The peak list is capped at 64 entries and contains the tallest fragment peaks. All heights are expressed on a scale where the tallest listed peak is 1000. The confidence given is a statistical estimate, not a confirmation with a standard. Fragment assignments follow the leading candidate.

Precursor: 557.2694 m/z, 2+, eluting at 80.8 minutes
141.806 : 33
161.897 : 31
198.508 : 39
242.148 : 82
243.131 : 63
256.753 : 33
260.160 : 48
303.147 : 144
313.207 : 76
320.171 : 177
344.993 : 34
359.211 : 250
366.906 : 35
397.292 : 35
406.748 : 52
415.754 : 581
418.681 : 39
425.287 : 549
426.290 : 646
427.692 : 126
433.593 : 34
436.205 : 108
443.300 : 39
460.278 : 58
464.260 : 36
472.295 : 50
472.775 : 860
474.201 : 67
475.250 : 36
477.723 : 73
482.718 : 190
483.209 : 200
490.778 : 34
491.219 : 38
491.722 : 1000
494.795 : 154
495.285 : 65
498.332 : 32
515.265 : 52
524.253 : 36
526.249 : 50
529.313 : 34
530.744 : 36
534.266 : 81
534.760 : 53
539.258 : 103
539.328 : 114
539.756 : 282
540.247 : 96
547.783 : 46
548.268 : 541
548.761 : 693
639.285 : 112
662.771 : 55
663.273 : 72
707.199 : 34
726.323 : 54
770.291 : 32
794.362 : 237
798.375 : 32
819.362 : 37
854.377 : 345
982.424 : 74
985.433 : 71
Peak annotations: 260.160 is y2, 475.250 is y4, 794.362 is y7, 320.171 is b2, 524.253 is b4, 639.285 is b5, 726.323 is b6, 854.377 is b7, 427.692 is b7++, 982.424 is b8, 491.722 is b8++, 242.148 is y2-H2O, 243.131 is y2-NH3, 303.147 is b2-NH3, 418.681 is b7-H2O++, 482.718 is b8-H2O++, 483.209 is b8-NH3++, 548.268 is prec-H2O++, 548.761 is prec-NH3++
Rank 1: YRFGDSQQL
Certainty: confident
Modifications: none; Monoisotopic mass: 1112.5251 Da; Matched intensity: 44%; Stretches of unproven order: Y1-R2, F3-G4

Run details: The sample comes from Homo sapiens. The sample: material: peripheral blood mononuclear cells; clinical group: acute myeloid leukemia; extract: HLA-bound peptides (immunoprecipitation). No protease was added before measurement. The data were collected using CID fragmentation.